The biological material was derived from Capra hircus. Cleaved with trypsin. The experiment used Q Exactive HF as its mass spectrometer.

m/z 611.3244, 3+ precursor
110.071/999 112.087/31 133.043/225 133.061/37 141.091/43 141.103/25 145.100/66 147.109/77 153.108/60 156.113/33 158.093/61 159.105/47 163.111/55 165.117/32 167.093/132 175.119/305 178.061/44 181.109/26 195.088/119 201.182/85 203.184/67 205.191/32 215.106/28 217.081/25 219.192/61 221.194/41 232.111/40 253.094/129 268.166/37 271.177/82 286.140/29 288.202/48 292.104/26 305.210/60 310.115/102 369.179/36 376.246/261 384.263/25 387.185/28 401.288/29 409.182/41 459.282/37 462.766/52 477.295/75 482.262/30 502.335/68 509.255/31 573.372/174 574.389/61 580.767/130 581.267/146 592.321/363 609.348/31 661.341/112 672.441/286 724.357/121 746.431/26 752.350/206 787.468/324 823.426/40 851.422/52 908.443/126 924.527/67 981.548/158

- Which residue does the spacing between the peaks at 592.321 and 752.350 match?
  gap=160.029; residue=cysteine (C) with carbamidomethylation; residue mass=160.031

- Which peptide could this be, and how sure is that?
  (+304.21)-ATDC(+57.02)VGHDVATLLR - 0.99

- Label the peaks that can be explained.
  110.071 → H immonium
112.087 → R-NH3 immonium
133.043 → C(cam) immonium
158.093 → y1-NH3
167.093 → internal GH-CO
175.119 → y1
195.088 → internal GH
217.081 → internal TD
253.094 → internal HD
271.177 → y2-NH3
286.140 → internal DVA
288.202 → y2
305.210 → cleaved tag
310.115 → internal GHD
376.246 → b1
384.263 → y3-NH3
387.185 → internal DVAT
401.288 → y3
409.182 → internal VGHD
459.282 → b2-H2O
462.766 → y8++
477.295 → b2
502.335 → y4
573.372 → y5
580.767 → b8++
581.267 → b8++ isotope
592.321 → b3
672.441 → y6
724.357 → a4
752.350 → b4
787.468 → y7
823.426 → a5
851.422 → b5
908.443 → b6
924.527 → y8
981.548 → y9

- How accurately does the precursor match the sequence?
  The m/z should be 611.3261 in theory, so the error is -2.8 ppm.

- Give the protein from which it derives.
  hexokinase (A0A8C2SAV3), residues 682 to 695; the same sequence is also encoded elsewhere (other genes: 10).